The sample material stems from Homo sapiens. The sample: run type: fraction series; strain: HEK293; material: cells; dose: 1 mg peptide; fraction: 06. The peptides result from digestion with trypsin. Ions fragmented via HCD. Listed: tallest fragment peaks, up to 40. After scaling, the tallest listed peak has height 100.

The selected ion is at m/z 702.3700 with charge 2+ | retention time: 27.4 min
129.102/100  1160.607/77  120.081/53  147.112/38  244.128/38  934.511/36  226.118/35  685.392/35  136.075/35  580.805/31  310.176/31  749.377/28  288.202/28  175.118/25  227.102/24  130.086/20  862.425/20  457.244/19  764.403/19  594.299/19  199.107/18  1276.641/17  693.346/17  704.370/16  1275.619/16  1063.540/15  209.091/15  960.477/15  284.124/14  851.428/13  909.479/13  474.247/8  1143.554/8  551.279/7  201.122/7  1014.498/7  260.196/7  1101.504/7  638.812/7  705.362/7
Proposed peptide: KDPQ[Deamidated]GLGLHFYK
Reliability: 0.99
Formula: C66H98N16O18
Monoisotopic mass: 1402.7245 Da
Matched intensity: 67%
Neutral mass: 1402.725 Da
Fragment assignments: y1 147.112, y2 310.176, y3 457.244, y4 594.299, y6 764.403, y8 934.511, y9 1063.540, y10 1160.607, y10++ 580.805, y11 1275.619, b2 244.128, b9++ 474.247, y1-H2O 129.102, y1-NH3 130.086, b2-H2O 226.118, b2-NH3 227.102, internal-PQ[Deamidated]G 284.124, imm F 120.081, imm Y 136.075